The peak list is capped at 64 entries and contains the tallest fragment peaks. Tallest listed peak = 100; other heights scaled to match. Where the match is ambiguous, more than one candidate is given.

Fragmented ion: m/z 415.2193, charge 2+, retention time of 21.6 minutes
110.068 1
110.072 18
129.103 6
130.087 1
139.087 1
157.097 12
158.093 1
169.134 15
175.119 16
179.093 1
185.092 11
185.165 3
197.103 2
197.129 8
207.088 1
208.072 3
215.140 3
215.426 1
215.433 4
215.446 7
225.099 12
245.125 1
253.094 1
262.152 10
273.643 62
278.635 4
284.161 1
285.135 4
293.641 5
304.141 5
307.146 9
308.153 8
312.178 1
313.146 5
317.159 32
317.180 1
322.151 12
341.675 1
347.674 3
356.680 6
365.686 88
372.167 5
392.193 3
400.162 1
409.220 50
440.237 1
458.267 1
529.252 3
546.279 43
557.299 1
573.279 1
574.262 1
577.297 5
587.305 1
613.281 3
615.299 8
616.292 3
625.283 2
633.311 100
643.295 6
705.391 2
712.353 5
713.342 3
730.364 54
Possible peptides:
#1 VPSHFSR (99%)
Calculated mass: 828.4242 Da | Matched intensity: 87% | Backbone bonds with an ion: 6 of 6 | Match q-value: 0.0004 | Organism: Homo sapiens | Order not shown by the fragments: none
Peak annotations:
| m/z | ion |
|---|---|
| 110.07 | imm(H) |
| 157.10 | int PS-CO |
| 158.09 | y1-NH3 |
| 169.13 | a2 |
| 175.12 | y1 |
| 185.09 | int PS |
| 197.10 | int SH-CO |
| 197.13 | b2 |
| 207.09 | int SH-H2O |
| 225.10 | int SH |
| 245.13 | y2-NH3 |
| 262.15 | y2 |
| 273.64 | y4(2+) |
| 284.16 | b3 |
| 285.14 | int HF |
| 304.14 | int PSH-H2O |
| 308.15 | y5-H2O(2+) |
| 317.16 | y5(2+) |
| 322.15 | int PSH |
| 356.68 | y6-H2O(2+) |
| 365.69 | y6(2+) |
| 372.17 | int SHF |
| 392.19 | y3-NH3 |
| 409.22 | y3 |
| 529.25 | y4-NH3 |
| 546.28 | y4 |
| 615.30 | y5-H2O |
| 633.31 | y5 |
| 712.35 | y6-H2O |
| 713.34 | y6-NH3 |
| 730.36 | y6 |

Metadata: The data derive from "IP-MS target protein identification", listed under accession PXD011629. Recorded for this sample: material: SDS-PAGE gel band of immunoprecipitate; treatment: immunoprecipitation with monoclonal antibody; extract: antibody pull-down, in-gel digest. Peptides were generated by digestion with trypsin. Tandem mass spectra were obtained by HCD.